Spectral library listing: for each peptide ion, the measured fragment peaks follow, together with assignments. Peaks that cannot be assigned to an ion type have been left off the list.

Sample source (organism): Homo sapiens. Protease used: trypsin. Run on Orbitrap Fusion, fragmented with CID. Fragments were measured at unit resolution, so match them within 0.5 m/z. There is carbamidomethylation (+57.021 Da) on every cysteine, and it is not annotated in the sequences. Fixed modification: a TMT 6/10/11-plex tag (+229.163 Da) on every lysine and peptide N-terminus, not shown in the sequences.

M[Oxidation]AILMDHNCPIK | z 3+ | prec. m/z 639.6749
376.36|21 (y1),489.46|4 (y2),499.42|4 (y6++),529.41|3 (b7++),561.41|72 (b3),562.56|15 (b3 isotope)
586.54|35 (y3 or b8++),622.50|100 (y8++),666.69|11 (b9++),674.41|14 (b4),675.42|5 (b4 isotope),679.15|78 (y9++)
Assignment confidence: very strong

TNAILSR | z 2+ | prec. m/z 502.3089
158.09|5 (y1-NH3),175.12|12 (y1),245.13|7 (y2-NH3),358.25|8 (y3-NH3),375.24|5 (y3),445.31|8 (b2)
470.34|9 (y4-H2O),493.57|100 (prec-H2O++),516.27|16 (b3),559.35|6 (y5),601.35|7 (a4),629.30|35 (b4)
630.31|5 (b4 isotope),673.29|13 (y6),674.47|6 (y6 isotope),742.52|36 (b5),829.29|18 (b6)
Assignment confidence: very strong

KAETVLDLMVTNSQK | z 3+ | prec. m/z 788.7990
376.22|26 (y1),591.40|20 (y3),608.46|70 (b7++),664.91|75 (b8++),705.29|26 (y4),730.46|100 (b9++)
759.44|23 (a3),780.00|71 (b10++),806.35|38 (y5),830.79|18 (b11++),887.81|19 (b12++)
Assignment confidence: very strong

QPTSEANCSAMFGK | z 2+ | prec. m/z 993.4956
330.19|9 (a1),358.20|25 (b1),376.27|8 (y1),433.25|14 (y2),556.20|6 (b3),580.29|19 (y3)
711.31|19 (y4),772.37|22 (b5),782.31|11 (y5),869.27|9 (y6),984.51|20 (prec-H2O++),1029.28|10 (y7)
1117.24|5 (b8),1126.39|4 (y8-NH3),1143.23|17 (y8),1214.63|32 (y9),1275.35|8 (b10),1343.53|9 (y10)
1406.56|14 (b11),1430.58|10 (y11),1553.70|13 (b12),1610.84|10 (b13),1611.76|8 (b13 isotope),1628.82|100 (y13)
1629.94|24 (y13 isotope)
Assignment confidence: very strong

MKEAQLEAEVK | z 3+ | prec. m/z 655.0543
376.52|61 (y1),424.58|45 (b3++),475.48|48 (y2),580.78|94 (b6++),604.63|73 (y3),675.38|60 (y4)
680.74|60 (b8++),745.26|100 (b9++),794.82|42 (b10++)
Assignment confidence: very strong